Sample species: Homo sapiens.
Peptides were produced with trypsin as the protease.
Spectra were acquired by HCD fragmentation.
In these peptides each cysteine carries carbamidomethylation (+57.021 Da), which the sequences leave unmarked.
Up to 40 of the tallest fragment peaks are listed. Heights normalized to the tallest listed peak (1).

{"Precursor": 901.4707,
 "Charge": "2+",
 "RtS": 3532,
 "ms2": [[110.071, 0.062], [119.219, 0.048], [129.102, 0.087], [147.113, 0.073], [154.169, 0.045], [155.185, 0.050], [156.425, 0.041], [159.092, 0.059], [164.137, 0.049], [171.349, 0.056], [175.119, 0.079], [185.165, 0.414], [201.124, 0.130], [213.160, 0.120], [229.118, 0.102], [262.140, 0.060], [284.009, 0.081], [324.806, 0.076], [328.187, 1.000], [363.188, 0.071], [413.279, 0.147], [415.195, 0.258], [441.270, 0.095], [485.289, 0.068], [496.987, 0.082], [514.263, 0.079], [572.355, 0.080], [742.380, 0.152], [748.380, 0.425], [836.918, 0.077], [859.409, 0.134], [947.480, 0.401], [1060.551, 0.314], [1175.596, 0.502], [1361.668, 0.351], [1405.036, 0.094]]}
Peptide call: VIDLWDLAQSANLTDK
Confidence: 99%
PTMs: none; Elemental formula: C80H128N20O27; Error: +0.6 ppm; Bonds covered: 10 of 15; Protein: Alpha-2-macroglobulin receptor-associated protein (LRPAP1, P30533); Taxon: Homo sapiens; Neutral mass: 1800.927 Da
Peak assignments:
y_1-H2O: 129.10
y_1: 147.11
immonium W: 159.09
a_2: 185.17
int. ID-CO: 201.12
b_2: 213.16
int. ID: 229.12
y_2: 262.14
b_3: 328.19
y_3: 363.19
a_4: 413.28
int. DLW: 415.20
b_4: 441.27
b_6: 742.38
y_7: 748.38
y_8-NH3: 859.41
y_9: 947.48
y_10: 1060.55
y_11: 1175.60
y_12: 1361.67